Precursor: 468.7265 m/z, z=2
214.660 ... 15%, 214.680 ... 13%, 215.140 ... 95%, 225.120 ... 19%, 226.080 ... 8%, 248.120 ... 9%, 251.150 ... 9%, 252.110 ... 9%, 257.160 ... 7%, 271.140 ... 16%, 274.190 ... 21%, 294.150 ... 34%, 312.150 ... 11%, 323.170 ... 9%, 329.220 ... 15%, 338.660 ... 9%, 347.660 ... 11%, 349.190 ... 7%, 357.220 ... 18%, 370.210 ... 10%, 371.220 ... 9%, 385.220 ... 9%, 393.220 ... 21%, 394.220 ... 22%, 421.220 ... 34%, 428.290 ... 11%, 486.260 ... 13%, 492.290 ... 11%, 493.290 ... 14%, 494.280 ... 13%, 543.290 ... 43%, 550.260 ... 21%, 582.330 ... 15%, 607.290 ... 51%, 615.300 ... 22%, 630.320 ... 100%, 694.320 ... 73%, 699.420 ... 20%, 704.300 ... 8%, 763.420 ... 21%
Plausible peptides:
- ELSGEM(+15.99)VR [confident]
PTMs: oxidation on M6
Molecular formula: C37H65N11O15S
Theoretical neutral mass: 935.4382 Da
Precursor mass error: +0.2 ppm
Intensity explained: 56%
Backbone bonds with an ion: 5 of 7
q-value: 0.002
Order taken from the database: E1-L2, V7-R8
Peak labels:
274.190 y2
421.220 y3
550.260 y4
607.290 y5
694.320 y6
347.660 y6++
257.160 y2-NH3
543.290 y5-CH4SO
630.320 y6-CH4SO
338.660 y6-H2O++
225.120 b2-H2O
312.150 b3-H2O
215.140 a2

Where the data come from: Sample source (organism): Rattus norvegicus. Proteins were subjected to digestion with trypsin. Note that the instrument was Q Exactive HF-X.